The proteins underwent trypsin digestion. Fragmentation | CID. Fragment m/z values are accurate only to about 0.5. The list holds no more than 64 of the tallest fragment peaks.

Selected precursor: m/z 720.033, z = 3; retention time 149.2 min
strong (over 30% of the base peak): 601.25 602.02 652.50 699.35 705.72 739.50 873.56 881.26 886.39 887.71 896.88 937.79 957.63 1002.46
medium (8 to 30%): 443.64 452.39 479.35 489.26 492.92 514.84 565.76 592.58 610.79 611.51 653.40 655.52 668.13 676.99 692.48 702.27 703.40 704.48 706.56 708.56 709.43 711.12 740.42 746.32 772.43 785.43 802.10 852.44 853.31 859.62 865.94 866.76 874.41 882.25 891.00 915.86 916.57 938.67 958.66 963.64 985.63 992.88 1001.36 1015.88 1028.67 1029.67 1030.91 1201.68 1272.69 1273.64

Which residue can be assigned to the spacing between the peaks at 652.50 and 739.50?
It works out to 87.00, which fits serine (S) (residue mass 87.03).

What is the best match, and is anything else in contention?
(carb)-LGDVMRESAQAAFSYVRSK (85%)

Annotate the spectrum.
mz,ion
479.35,y8++
489.26,y4
492.92,b9-H2O++
514.84,y9++
565.76,b10++
601.25,b11++
652.50,y5
653.40,y5 isotope
739.50,y6
740.42,y6 isotope
865.94,y15++
886.39,y7
915.86,y16++
957.63,y8
958.66,y8 isotope
1002.46,b9
1028.67,y9
1029.67,y9 isotope
1201.68,b11
1272.69,b12
1273.64,b12 isotope

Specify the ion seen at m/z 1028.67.
Ion: y9. m/z: 1028.67. Corresponds to the last 9 residues (AAFSYVRSK), charge 1+.

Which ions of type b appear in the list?
b9, b10, b11 and b12.

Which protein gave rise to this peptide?
Lon protease 1 (lon1, P37945), residues 628 to 646.

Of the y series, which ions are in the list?
y4, y5, y6, y7, y8, y9, y15 and y16.